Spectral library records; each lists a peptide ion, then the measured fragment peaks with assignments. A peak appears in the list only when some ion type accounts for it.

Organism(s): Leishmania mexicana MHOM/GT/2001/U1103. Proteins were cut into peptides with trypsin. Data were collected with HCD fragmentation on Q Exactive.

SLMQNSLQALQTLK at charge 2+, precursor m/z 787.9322
201.1229 100 b2+
215.1391 24 int(TL)
242.1498 24 int(LQ)
243.1082 20 int(QN)
260.1056 55 int(MQ)
260.1967 28 y2+
313.1868 24 int(LQA)
325.1862 11 int(LQT-H2O)
329.1823 9 int(SLQ)
343.1981 10 int(LQT)
361.2430 54 y3+
400.2202 11 int(SLQA)
414.2336 10 int(ALQT)
471.2909 27 y4-H2O+
472.2811 33 y4-NH3+
489.3037 53 y4+
602.3885 47 y5+
673.4238 74 y6+
783.4753 9 y7-H2O+
784.4546 45 y7-NH3+
801.4853 52 y7+
914.5689 35 y8+
1001.6006 49 y9+
1098.6182 20 y10-NH3+
1115.6458 47 y10+
1226.6786 10 y11-NH3+
1243.6970 18 y11+
Estimated confidence: 99%

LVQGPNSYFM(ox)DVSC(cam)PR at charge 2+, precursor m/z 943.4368
185.1648 50 a2+
213.1600 21 b2+
255.1454 23 y2-NH3+
272.1714 55 y2+
432.2032 21 y3+
519.2336 63 y4+
618.3022 100 y5+
733.3281 43 y6+
816.3629 54 y7-CH4SO+
880.3684 29 y7+
963.4354 94 y8-CH4SO+
1027.4360 43 y8+
1126.5026 52 y9-CH4SO+
1190.4934 29 y9+
1277.5314 20 y10+
1481.6483 80 y13-CH4SO+
Estimated confidence: 99%